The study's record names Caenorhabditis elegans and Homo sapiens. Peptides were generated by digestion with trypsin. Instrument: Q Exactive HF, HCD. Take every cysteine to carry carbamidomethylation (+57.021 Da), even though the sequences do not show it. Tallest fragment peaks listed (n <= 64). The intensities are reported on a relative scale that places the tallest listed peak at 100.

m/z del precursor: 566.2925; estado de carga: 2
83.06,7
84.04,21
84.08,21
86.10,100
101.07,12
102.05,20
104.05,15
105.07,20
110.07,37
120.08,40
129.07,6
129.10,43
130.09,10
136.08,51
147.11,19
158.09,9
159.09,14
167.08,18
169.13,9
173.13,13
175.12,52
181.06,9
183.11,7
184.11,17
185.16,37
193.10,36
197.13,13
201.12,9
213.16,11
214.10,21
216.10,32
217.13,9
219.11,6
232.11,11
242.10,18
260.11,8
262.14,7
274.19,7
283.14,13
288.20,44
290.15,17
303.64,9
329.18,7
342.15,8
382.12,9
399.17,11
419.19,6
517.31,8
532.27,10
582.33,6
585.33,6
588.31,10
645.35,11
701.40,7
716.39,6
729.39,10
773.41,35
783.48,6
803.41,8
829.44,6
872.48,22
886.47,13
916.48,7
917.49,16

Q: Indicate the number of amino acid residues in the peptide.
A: A total of 10 residues.

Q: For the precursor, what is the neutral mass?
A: The neutral mass is 1130.570 Da, from (m/z − 1.00728) × 2.

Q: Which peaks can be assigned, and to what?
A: 175.12 = y1 +R, 290.15 = y2 +D, 419.19 = y3 +E, 532.27 = y4 +L, 645.35 = y5 +L, 716.39 = y6 +A, 773.41 = y7 +G, 872.48 = y8 +V, 260.11 = b2 +QM, 158.09 = y1-NH3, 242.10 = b2-H2O, 342.15 = b3-NH3, 399.17 = b4-NH3, 101.07 = a1, 232.11 = a2, 84.04 = imm E-H2O, 86.10 = imm L/I, 102.05 = imm E, 104.05 = imm M

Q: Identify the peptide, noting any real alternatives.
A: QMVGALLEDR
Chance of being right: 0.99
Next best: none in contention

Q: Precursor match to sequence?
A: Theory gives m/z 566.2950; the error is then -4.4 ppm.

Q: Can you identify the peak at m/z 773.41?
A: Ion: y7. m/z: 773.41. Corresponds to the last 7 residues (GALLEDR), charge 1+.